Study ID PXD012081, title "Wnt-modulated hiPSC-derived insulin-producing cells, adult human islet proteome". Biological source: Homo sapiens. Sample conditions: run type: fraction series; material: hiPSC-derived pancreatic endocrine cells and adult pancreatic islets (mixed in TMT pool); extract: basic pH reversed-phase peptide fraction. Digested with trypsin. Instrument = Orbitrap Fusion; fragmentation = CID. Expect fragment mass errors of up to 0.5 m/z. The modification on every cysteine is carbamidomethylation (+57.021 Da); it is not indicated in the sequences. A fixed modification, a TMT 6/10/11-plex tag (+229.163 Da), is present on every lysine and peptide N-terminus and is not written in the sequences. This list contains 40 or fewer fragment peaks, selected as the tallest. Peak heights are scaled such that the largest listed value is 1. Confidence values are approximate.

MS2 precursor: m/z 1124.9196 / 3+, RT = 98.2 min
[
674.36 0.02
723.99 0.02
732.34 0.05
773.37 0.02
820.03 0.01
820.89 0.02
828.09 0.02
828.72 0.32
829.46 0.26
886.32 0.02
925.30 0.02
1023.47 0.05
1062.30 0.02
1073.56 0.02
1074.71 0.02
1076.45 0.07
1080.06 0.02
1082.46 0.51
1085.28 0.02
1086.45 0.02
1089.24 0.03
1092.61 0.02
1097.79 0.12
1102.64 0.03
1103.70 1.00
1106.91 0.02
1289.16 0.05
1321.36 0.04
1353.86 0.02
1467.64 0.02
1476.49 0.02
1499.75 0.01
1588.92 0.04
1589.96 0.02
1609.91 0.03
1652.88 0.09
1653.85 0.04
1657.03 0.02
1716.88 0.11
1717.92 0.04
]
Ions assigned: 1103.70: y15-H2O++; 828.72: y10++; 1716.88: b14; 732.34: y4; 1717.92: b14 isotope; 1321.36: b20++; 1089.24: y7; 1062.30: b8
Candidate: QSTQVM[+15.9949]AASM[+15.9949]SAFDPLKNQDEINK 0.90
Monoisotopic mass: 3371.7310 Da
Intensity explained: 50%
Backbone bonds with an ion: 4 of 23
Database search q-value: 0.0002
Protein: Protein TFG (TFG, Q92734)
Protein positions: 156-179
Organism: Homo sapiens
Observed mass: 3371.737 Da
Order not shown by the fragments: Q1-A8, S9-D14, P15-K17, N18-D20, E21-K24